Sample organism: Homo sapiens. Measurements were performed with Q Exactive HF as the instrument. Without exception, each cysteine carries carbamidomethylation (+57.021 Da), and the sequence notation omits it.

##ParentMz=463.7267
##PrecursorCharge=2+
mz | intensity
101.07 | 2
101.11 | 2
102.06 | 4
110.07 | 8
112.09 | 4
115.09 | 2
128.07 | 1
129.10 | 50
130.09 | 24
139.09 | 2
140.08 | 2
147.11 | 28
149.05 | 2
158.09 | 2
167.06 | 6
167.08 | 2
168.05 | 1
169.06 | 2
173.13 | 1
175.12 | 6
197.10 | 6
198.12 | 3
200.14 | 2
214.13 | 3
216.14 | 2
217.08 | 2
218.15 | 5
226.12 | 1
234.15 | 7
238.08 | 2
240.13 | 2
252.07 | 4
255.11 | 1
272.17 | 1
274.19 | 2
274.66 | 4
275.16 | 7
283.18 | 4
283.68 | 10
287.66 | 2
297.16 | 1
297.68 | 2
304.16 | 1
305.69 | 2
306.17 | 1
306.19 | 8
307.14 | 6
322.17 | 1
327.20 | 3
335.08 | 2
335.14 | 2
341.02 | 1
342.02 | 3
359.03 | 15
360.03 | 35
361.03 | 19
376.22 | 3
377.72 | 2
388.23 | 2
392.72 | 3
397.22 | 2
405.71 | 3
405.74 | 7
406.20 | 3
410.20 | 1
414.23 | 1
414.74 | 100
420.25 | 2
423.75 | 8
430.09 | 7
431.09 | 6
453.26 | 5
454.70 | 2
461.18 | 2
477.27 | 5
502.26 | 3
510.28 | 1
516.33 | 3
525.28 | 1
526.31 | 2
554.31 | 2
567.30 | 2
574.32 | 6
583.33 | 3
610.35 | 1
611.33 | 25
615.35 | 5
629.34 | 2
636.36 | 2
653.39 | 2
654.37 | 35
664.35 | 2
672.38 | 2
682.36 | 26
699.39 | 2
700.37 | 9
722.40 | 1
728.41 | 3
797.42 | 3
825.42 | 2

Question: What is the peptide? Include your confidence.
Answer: GRLGS[+79.9663]TGAK (95%); alternatively GRLGST[+79.9663]GAK (5%)
The fragments leave the site open.

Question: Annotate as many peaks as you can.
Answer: 414.74 parent-H3PO4++; 129.10 y1-H2O; 147.11 y1; 682.36 b8-H3PO4; 611.33 b7-H3PO4; 130.09 y1-NH3; 197.10 b2-NH3; 218.15 y2; 453.26 b5-H3PO4; 615.35 y7-H3PO4; 112.09 imm. R-NH3; 376.22 y4; 502.26 y6-H3PO4; 214.13 b2; 554.31 b6-H3PO4; 200.14 y2-H2O; 101.11 imm. K; 306.17 b7-H3PO4++